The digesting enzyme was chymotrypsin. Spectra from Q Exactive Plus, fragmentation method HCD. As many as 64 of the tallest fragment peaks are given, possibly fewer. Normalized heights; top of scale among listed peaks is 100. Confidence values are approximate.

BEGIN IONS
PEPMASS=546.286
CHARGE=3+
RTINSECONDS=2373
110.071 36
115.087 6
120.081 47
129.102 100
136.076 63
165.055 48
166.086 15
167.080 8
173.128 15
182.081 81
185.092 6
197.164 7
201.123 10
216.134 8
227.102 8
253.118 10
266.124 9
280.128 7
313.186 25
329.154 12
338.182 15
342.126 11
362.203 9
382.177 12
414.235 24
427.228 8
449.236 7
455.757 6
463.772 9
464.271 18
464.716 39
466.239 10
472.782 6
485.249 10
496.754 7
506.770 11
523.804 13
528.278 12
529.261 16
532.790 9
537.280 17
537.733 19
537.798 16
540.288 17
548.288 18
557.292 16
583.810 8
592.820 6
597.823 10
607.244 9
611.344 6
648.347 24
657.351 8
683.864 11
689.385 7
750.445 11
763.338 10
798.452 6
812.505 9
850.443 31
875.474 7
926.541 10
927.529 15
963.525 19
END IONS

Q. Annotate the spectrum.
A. 182.081 y1 | 253.118 y2 | 201.123 b2 | 338.182 b3 | 466.239 b4 | 537.280 b5 | 875.474 b9 | 506.770 b10^2+ | 557.292 b11^2+ | 657.351 b13^2+ | 548.288 b11-H2O^2+ | 597.823 b12-H2O^2+ | 648.347 b13-H2O^2+ | 683.864 b14-H2O^2+ | 173.128 a2 | 110.071 imm(H) | 136.076 imm(Y)

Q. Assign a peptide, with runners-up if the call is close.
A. {"TVHQAPVAAHTVTAAY": 0.99}

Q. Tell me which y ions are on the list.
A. y1 and y2.

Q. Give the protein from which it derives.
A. Zinc finger RNA-binding protein (ZFR, Q96KR1), residues 65 to 80.